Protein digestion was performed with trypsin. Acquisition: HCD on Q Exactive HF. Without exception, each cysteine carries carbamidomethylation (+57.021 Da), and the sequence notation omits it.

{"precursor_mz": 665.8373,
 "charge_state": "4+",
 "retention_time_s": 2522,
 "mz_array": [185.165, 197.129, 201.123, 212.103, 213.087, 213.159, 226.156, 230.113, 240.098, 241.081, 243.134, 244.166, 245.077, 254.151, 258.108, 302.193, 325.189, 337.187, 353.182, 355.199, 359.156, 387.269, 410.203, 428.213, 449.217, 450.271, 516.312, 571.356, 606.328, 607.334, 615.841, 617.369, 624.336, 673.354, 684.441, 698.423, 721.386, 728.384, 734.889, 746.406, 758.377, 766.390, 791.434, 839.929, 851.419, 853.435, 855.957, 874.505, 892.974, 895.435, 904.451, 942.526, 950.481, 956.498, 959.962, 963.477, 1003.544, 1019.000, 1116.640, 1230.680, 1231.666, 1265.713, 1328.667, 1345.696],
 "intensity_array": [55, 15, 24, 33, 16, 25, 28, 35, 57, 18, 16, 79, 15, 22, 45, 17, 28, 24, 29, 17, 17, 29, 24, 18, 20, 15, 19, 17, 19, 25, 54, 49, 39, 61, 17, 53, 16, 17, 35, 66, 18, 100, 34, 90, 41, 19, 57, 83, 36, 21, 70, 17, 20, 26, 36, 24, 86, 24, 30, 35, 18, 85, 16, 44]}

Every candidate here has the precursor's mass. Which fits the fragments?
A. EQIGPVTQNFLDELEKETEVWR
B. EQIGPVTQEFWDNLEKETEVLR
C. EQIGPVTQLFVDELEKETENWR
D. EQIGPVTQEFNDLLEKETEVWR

B, i.e. EQIGPVTQEFWDNLEKETEVLR. Matched b and y ions by option: 7 for A, 19 for B, 6 for C and 9 for D.

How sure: 99%
Labelled peaks: internal-VL-CO at 185.165, internal-PV at 197.129, internal-VT at 201.123, internal-VL at 213.159, a2 at 230.113, b2-H2O at 240.098, b2-NH3 at 241.081, internal-LE at 243.134, internal-GPV at 254.151, b2 at 258.108, b3-H2O at 353.182, internal-GPVT at 355.199, internal-TQE at 359.156, y3 at 387.269, b4-H2O at 410.203, b4 at 428.213, y4 at 516.312, b6-H2O at 606.328, y10-NH3++ at 607.334, y10++ at 615.841, y5 at 617.369, b6 at 624.336, y11++ at 673.354, y6-H2O at 728.384, y6 at 746.406, y12++ at 766.390, y13++ at 839.929, b8 at 853.435, y7 at 874.505, y14-H2O++ at 895.435, y14++ at 904.451, y15-NH3++ at 959.962, y8 at 1003.544, y16++ at 1019.000, y9 at 1116.640, y10 at 1230.680, y11-NH3 at 1328.667, y11 at 1345.696